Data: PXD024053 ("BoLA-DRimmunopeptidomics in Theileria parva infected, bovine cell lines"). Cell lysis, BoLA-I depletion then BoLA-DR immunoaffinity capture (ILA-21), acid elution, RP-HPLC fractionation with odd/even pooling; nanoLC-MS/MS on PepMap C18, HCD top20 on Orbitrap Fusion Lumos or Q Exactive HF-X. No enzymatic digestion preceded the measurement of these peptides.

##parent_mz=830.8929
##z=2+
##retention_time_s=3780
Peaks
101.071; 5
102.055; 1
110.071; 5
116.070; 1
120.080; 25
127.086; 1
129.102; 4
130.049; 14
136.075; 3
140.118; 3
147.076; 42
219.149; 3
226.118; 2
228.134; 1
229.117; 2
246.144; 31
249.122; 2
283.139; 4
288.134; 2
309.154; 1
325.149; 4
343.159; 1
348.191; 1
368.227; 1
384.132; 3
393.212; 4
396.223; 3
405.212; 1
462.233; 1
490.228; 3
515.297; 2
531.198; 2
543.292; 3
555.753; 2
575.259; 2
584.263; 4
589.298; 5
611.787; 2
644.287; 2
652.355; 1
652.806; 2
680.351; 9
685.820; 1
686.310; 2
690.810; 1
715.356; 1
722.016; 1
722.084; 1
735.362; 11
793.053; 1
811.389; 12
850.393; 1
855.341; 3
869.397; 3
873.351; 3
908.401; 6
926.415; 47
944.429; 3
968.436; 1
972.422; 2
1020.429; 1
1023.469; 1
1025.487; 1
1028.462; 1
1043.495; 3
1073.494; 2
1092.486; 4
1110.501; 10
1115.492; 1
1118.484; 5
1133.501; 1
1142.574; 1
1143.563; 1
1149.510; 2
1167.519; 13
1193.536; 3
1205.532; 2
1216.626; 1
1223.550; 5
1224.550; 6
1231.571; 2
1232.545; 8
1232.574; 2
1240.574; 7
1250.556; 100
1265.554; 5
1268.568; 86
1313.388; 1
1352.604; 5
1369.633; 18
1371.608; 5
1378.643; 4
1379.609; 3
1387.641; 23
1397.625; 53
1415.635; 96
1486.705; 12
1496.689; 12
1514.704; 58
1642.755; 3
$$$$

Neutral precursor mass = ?
Neutral mass: 1659.771 Da; formula: (m/z − 1.00728) × 2.

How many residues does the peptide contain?
15 residues.

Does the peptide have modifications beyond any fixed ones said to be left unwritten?
No modifications to list.

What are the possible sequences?
GPQLFHMDPSGTFVQ (high, 99%)

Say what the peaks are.
147.08: y1; 246.14: y2; 393.21: y3; 735.36: y7; 850.39: y8; 1118.48: y10; 1265.55: y11; 1378.64: y12; 283.14: b3; 396.22: b4; 543.29: b5; 680.35: b6; 811.39: b7; 926.42: b8; 1023.47: b9; 1110.50: b10; 555.75: b10^2; 1167.52: b11; 584.26: b11^2; 1268.57: b12; 1415.64: b13; 1514.70: b14; 130.05: y1-NH3; 228.13: y2-H2O; 229.12: y2-NH3; 908.40: b8-H2O; 1092.49: b10-H2O; 1149.51: b11-H2O; 575.26: b11-H2O^2; 1250.56: b12-H2O; 1397.63: b13-H2O; 1496.69: b14-H2O; 127.09: a2; 368.23: a4; 515.30: a5; 652.36: a6; 1240.57: a12; 1387.64: a13; 1486.71: a14; 226.12: internal PQ; 249.12: internal TF; 343.16: internal PSGT; 348.19: internal TFV; 384.13: internal HMD; 405.21: internal GTFV; 490.23: internal PSGTF; 531.20: internal FHMD; 589.30: internal PSGTFV; 101.07: imm(Q); 110.07: imm(H); 120.08: imm(F)

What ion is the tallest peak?
m/z 1250.556 = b12-H2O; the first 12 residues (GPQLFHMDPSGT), charge 1+ after loss of water.

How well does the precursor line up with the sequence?
Error -0.2 ppm vs. calculated m/z 830.8930.